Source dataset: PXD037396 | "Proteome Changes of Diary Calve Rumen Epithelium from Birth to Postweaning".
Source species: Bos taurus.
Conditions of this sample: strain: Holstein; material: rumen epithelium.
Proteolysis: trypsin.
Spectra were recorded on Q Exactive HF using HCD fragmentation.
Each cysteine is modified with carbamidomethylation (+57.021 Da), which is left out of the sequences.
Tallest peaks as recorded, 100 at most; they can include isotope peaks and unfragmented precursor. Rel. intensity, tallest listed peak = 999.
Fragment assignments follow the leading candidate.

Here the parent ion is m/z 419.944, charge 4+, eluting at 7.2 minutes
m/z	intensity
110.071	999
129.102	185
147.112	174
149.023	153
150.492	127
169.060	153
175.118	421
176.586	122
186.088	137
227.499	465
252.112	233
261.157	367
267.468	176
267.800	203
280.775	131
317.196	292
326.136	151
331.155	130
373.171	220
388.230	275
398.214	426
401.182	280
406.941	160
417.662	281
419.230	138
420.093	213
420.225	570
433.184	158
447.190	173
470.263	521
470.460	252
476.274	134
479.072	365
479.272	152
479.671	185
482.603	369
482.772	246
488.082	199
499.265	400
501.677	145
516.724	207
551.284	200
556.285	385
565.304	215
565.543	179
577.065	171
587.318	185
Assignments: 147.112: y1 +K, 261.157: y2 +N, 398.214: y3 +H, 556.285: y5 +SA, 186.088: b2 +GQ, 373.171: b7 2+, 129.102: y1-H2O, 169.060: b2-NH3, 516.724: b10-H2O 2+, 110.071: H immonium
Ranked matches:
#1 GQHEVHGM[Oxidation]ASASAHNK, 90%
PTMs: oxidation on M8 | Formula: C67H105N25O24S | Theoretical neutral mass: 1675.7485 Da | Intensity explained: 27% | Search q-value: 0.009 | Source protein: Stromal cell-derived factor 2-like protein 1 (SDF2L1, Q3T083) | Taxon: Bos taurus | Neutral mass: 1675.747 Da